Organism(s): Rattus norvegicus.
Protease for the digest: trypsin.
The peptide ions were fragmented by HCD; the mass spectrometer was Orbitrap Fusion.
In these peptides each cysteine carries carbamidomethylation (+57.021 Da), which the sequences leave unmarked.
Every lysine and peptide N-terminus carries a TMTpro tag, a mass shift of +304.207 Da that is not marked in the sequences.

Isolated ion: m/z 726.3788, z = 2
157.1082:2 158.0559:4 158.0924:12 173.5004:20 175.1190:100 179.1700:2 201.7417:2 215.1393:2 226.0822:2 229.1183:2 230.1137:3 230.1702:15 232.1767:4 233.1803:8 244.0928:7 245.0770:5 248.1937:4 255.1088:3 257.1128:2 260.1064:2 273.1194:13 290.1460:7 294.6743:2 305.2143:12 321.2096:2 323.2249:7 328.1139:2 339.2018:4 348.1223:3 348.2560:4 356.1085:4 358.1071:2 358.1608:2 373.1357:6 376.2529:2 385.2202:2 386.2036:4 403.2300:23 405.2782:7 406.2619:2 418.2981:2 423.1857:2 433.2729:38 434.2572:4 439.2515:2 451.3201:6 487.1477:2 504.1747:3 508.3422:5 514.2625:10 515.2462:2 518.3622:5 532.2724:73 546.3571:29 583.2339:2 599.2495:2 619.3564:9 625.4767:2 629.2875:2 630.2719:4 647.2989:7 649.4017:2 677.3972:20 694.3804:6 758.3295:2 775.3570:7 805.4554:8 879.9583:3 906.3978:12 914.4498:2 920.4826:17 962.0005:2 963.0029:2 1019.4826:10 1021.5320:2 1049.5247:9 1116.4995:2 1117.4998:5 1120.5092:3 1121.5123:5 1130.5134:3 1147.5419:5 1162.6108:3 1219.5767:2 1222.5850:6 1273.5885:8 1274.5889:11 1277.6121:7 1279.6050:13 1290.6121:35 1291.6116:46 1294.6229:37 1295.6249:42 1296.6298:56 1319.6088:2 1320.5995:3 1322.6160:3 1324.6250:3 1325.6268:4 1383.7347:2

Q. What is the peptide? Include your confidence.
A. QLMQDELDR
Match confidence: 99%

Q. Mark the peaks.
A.
y1 175.1190
y4 532.2724
b1 433.2729
b2 546.3571
y3 403.2300
b3 677.3972
b5 920.4826
y2-NH3 273.1194
y7 906.3978
tag ion 305.2143
y1-NH3 158.0924
y4-H2O 514.2625
y8 1019.4826
b6 1049.5247
b4 805.4554
internal QD 244.0928
a1 405.2782
y2 290.1460
y6 775.3570
y5 647.2989
internal QDE 373.1357
a2 518.3622
internal DE 245.0770
y5-NH3 630.2719
y3-NH3 386.2036
internal MQDE 504.1747
b7 1162.6108
y6-NH3 758.3295
y3-H2O 385.2202
internal LD 229.1183
internal DEL 358.1608
y4-NH3 515.2462
a3 649.4017
internal MQ 260.1064
y5-H2O 629.2875
y1-H2O 157.1082
a6 1021.5320

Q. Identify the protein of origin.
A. Unconventional myosin-Va (Myo5a, Q9QYF3), residues 1170 to 1178.

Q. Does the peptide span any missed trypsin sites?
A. It has none.